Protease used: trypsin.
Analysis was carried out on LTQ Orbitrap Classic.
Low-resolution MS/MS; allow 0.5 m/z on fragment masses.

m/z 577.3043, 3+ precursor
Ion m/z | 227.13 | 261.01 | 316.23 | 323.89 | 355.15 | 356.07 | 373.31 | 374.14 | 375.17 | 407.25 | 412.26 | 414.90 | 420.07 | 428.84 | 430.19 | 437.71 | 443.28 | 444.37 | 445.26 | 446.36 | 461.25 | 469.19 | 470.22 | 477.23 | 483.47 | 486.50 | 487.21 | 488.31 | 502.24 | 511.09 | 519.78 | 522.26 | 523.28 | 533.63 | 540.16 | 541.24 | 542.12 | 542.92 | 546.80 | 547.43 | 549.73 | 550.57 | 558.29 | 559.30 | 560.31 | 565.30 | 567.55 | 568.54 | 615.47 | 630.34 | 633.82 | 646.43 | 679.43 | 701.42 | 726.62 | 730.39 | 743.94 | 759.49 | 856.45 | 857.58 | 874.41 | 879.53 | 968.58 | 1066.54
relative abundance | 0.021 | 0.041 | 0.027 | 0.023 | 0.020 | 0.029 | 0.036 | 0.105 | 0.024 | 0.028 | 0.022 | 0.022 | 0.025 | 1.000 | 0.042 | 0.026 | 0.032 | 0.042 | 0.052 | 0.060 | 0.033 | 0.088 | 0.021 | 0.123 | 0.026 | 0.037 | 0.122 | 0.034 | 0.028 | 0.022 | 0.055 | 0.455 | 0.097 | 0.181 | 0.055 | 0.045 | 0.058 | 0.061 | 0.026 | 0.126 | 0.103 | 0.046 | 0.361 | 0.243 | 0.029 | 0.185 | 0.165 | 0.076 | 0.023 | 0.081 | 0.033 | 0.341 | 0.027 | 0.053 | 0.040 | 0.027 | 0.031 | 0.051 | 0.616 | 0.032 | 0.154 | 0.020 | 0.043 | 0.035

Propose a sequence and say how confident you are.
ENEKFPEPIVTPTTK, firm

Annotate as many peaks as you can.
- b2-NH3, 227.13
- b3-H2O, 355.15
- y8^2, 428.84
- b7^2, 437.71
- y4, 446.36
- b8-H2O^2, 477.23
- b8^2, 486.50
- b9^2, 542.92
- y5, 547.43
- y11^2, 615.47
- b5-H2O, 630.34
- y6, 646.43
- y12^2, 679.43
- y13^2, 743.94
- y7, 759.49
- y8, 856.45
- y8 isotope, 857.58
- b7, 874.41

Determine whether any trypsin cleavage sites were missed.
1 altogether: after K4.

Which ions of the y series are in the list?
y4, y5, y6, y7, y8, y11, y12 and y13.

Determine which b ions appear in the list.
b7, b8 and b9.